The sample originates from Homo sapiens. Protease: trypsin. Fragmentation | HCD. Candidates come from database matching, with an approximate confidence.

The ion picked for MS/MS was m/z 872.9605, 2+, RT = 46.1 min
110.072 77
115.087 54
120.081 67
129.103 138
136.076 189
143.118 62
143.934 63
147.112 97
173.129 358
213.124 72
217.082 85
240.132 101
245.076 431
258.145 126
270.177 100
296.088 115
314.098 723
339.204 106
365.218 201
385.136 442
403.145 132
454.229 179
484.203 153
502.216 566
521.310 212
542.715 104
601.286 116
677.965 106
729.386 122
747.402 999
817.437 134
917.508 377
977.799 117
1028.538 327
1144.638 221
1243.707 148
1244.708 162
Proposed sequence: DQ[Deamidated]SAVVVQGLPEGVAFK
Certainty: 99%
Modified residues: deamidation on Q2
Molecular formula: C78H125N19O26
Monoisotopic mass: 1743.9043 Da
Error: +1.2 ppm
Explained intensity: 79%
Source protein: General transcription factor II-I (GTF2I, P78347)
Residues: 144-160
Organism: Homo sapiens
Stretches of unproven order: D1-Q2, S3-A4, V7-Q8, G9-L10, P11-E12, G13-V14, A15-F16
Assignments:
| m/z | ion |
|---|---|
| 120.081 | F immonium |
| 129.103 | y1-H2O |
| 147.112 | y1 |
| 217.082 | a2 |
| 240.132 | int. SAV-H2O |
| 245.076 | b2 |
| 258.145 | int. SAV |
| 314.098 | b3-H2O |
| 365.218 | y3 |
| 385.136 | b4-H2O |
| 403.145 | b4 |
| 454.229 | int. PEGVA |
| 484.203 | b5-H2O |
| 502.216 | b5 |
| 521.310 | y5 |
| 601.286 | b6 |
| 729.386 | y7-H2O |
| 747.402 | y7 |
| 917.508 | y9 |
| 1028.538 | y10-NH3 |
| 1144.638 | y11 |
| 1243.707 | y12 |
| 1244.708 | y12 13C |